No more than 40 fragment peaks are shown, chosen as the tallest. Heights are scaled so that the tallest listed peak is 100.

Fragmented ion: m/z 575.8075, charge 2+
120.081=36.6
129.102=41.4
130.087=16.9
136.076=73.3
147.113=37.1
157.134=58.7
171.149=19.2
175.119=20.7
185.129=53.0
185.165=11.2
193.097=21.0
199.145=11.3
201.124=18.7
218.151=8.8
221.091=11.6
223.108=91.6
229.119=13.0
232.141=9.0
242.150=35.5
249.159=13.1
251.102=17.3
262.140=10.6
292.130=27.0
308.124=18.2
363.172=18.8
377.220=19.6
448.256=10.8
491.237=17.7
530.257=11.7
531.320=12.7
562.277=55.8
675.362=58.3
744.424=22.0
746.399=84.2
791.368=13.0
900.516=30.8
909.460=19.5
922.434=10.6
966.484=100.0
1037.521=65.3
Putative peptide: SYGVNVAEIAK - 0.90
Mods: none
Molecular formula: C51H83N13O17
Explained intensity: 32%
Residues the ladder does not order: S1-Y2, N5-V6, A7-I9
Explained peaks:
| m/z | ion |
|---|---|
| 129.102 | y1-H2O |
| 130.087 | y1-NH3 |
| 136.076 | immonium Y |
| 147.113 | y1 |
| 201.124 | y2-NH3 |
| 218.151 | y2 |
| 223.108 | a2 |
| 251.102 | b2 |
| 308.124 | b3 |
| 531.320 | y5 |
| 744.424 | y7 |
| 900.516 | y9 |

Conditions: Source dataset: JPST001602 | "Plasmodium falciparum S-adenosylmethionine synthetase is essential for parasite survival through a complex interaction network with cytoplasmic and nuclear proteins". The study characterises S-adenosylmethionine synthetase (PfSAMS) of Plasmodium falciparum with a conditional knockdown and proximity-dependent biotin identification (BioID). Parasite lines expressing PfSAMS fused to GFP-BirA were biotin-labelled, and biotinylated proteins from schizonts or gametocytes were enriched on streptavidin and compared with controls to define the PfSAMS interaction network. Sample conditions: organism: Plasmodium falciparum; strain: NF54; extract: streptavidin pull-down of biotinylated proteins; method: nanoLC-MS/MS Orbitrap Exploris 480 DDA positive mode. Proteins were digested with trypsin. Fragmentation mode: HCD.